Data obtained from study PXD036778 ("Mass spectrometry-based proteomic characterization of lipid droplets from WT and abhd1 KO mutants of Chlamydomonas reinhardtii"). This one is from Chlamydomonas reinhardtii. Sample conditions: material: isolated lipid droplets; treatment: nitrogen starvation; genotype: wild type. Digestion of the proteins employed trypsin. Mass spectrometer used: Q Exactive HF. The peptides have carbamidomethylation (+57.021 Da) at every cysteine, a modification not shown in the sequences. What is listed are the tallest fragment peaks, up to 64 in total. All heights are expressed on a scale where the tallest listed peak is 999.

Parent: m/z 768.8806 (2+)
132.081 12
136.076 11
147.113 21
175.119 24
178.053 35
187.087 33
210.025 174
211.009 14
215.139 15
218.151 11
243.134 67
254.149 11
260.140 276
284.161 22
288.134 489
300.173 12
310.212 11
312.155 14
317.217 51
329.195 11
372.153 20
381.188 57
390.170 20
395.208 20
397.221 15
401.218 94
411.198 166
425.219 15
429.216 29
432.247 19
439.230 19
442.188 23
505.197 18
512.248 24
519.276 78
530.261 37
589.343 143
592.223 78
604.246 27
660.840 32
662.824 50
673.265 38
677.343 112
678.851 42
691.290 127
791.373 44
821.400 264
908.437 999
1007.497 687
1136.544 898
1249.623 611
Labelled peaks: 147.113 -> y1; 215.139 -> internal IE-CO; 218.151 -> y2; 243.134 -> internal IE; 260.140 -> a2; 288.134 -> b2; 317.217 -> y3; 401.218 -> b3; 411.198 -> y9²⁺; 429.216 -> internal WIE; 432.247 -> y4; 512.248 -> b4-H2O; 519.276 -> y5; 530.261 -> b4; 677.343 -> y7; 821.400 -> y9; 908.437 -> y10; 1007.497 -> y11; 1136.544 -> y12; 1249.623 -> y13
Proposed peptide: TWIEVSGSSASDVAK
Est. probability: 99%
Elemental formula: C66H105N17O25
Precursor error: -0.1 ppm
Matched intensity: 81%
Bonds covered: 11 of 14
Source protein: Translocon Sec61/SecY plug domain-containing protein (CHLRE_03g171350v5, A8IEL6)
Protein positions: 379-393
Order not fixed by the main ion series: T1-W2, G7-S8, S9-A10